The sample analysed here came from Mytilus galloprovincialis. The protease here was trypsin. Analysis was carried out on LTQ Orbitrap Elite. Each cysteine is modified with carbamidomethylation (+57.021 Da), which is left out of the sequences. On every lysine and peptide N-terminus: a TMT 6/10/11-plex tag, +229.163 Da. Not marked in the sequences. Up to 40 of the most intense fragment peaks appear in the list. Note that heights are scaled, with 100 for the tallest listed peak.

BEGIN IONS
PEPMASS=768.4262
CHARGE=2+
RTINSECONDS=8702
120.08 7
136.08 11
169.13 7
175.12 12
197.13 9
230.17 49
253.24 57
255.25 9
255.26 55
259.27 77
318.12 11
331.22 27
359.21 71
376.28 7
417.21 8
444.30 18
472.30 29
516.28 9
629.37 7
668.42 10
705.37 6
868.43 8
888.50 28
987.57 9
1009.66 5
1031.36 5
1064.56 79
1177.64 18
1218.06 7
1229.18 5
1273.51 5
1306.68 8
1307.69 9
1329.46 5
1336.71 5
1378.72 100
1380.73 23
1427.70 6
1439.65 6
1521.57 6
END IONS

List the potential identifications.
1. EIPVYGVLTCR (99%)

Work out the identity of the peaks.
immonium Y (136.08), PV-CO internal (169.13), y1 (175.12), PV internal (197.13), tag ion (230.17), y2-NH3 (318.12), a1 (331.22), b1 (359.21), PVYG internal (417.21), a2 (444.30), b2 (472.30), PVYGV internal (516.28), PVYGVL internal (629.37), b4 (668.42), y6 (705.37), y7 (868.43), b6 (888.50), b7 (987.57), y9 (1064.56), y10 (1177.64)

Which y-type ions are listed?
y1, y6, y7, y9 and y10.

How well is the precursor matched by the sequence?
A theoretical m/z of 768.4263 puts the error at -0.1 ppm.

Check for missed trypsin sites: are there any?
None present.

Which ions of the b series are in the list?
b1, b2, b4, b6 and b7.